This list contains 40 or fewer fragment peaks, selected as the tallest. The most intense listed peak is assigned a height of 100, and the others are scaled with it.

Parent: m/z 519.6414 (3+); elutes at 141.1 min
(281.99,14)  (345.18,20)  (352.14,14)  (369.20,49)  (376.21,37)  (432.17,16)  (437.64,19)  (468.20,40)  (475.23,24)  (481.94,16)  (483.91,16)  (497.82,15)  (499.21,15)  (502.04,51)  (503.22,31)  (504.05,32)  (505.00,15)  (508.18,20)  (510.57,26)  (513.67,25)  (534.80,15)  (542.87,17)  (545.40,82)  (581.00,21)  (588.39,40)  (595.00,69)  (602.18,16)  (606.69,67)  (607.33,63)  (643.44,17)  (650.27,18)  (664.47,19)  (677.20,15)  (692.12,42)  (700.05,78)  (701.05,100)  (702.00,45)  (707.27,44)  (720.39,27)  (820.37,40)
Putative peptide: [TMT6plex]-DSAFGLLRVPPR (99%)
Modified residues: a TMT 6/10/11-plex tag on the N-terminus; Calculated mass: 1555.9038 Da; Precursor mass error: -0.9 ppm; Matched intensity: 47%; Bonds covered: 9 of 11; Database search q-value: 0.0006; Protein: Serotransferrin (Tf, Q921I1); Observed mass: 1555.902 Da; Residues whose order the peaks leave open: A3-F4, L7-R8
Peak identities:
m/z 369.20: y3
m/z 468.20: y4
m/z 376.21: y10+++
m/z 606.69: y11++
m/z 345.18: b1
m/z 432.17: b2
m/z 650.27: b4
m/z 707.27: b5
m/z 820.37: b6
m/z 545.40: b8++
m/z 595.00: b9++
m/z 643.44: b10++
m/z 692.12: b11++
m/z 720.39: y6-NH3
m/z 475.23: a3
m/z 352.14: y3-NH3 or y9+++
m/z 513.67: precursor-H2O+++

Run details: Derived from Mus musculus. The protein sample was treated with trypsin for digestion. Instrument: Orbitrap Fusion Lumos (fragmentation by CID). Fragment tolerance: 0.5 m/z.